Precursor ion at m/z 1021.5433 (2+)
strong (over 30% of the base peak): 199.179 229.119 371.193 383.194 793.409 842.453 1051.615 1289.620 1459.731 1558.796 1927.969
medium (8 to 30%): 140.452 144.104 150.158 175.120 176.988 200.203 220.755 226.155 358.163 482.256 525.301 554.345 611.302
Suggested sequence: DLAAIVGLSVEDAIQAATER, probability 0.90
Mods: none
Theoretical neutral mass: 2041.0691 Da
Precursor mass error: +1.4 ppm
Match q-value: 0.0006
From protein: CSN8/PSMD8/EIF3K domain-containing protein (TRIADDRAFT_63749, B3RRY7)
Neutral mass: 2041.072 Da
Assignments:
- y1, 175.120
- b2, 229.119
- b4, 371.193
- y8-NH3, 842.453
- y12, 1289.620
- y14, 1459.731
- y15, 1558.796

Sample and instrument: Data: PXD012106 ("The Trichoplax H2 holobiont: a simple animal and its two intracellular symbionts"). Sample origin: Trichoplax sp. H2. Sample details: material: whole animals. Proteins were subjected to digestion with trypsin. Data were collected with HCD fragmentation on Q Exactive.